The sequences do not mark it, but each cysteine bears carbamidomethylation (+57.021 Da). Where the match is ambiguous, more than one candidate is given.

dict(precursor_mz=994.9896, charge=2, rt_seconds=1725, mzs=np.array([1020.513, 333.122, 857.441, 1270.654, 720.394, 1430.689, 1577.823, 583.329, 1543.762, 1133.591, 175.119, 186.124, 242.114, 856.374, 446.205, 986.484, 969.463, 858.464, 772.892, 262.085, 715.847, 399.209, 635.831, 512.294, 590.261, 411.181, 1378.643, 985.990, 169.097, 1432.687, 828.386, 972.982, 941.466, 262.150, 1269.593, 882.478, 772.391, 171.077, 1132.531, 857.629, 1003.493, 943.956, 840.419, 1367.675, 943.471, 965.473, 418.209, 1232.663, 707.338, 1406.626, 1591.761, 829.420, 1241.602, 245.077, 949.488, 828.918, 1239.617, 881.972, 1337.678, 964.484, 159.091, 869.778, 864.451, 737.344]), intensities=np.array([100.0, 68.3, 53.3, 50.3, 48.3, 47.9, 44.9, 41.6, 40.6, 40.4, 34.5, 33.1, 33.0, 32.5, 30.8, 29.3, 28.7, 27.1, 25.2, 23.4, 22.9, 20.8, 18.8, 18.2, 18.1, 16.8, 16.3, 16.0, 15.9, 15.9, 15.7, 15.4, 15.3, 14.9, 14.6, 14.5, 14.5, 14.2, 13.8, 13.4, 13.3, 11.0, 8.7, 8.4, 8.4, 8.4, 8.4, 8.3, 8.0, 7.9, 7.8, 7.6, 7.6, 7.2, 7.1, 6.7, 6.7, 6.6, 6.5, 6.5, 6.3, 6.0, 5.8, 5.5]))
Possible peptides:
  TCAILCHIYHHALHSR - 99%
Modified residues: only the fixed ones
Calculated monoisotopic mass: 1987.9621 Da
Bonds covered: 14 of 15
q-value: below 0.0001
Measured neutral mass: 1987.965 Da
Fragment annotation: 175.12: y1+, 262.15: y2+, 399.21: y3+, 512.29: y4+, 583.33: y5+, 720.39: y6+, 857.44: y7+, 1020.51: y8+, 1133.59: y9+, 1270.65: y10+, 635.83: y10++, 1430.69: y11+, 715.85: y11++, 1543.76: y12+, 772.39: y12++, 828.92: y13++, 864.45: y14++, 262.09: b2+, 333.12: b3+, 446.21: b4+, 856.37: b7+, 969.46: b8+, 1132.53: b9+, 1269.59: b10+, 1406.63: b11+, 840.42: y7-NH3+, 1003.49: y8-NH3+, 707.34: y11-NH3++, 418.21: a4+, 828.39: a7+, 941.47: a8+, 1378.64: a11+, 985.99: precursor-H2O++, 986.48: precursor-NH3++, 411.18: internal-LCH, 772.89: y12++ isotope, 829.42: y13++ isotope

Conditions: The sample was sourced from Homo sapiens. The sample: strain: HEK293T; material: cells; treatment: paclitaxel (mitotic arrest); time: mitosis; medium: DMEM with 10% fetal bovine serum; extract: anti-FLAG immunoprecipitation, in-gel digest. enzyme=trypsin. Instrument = Q Exactive HF; fragmentation = HCD.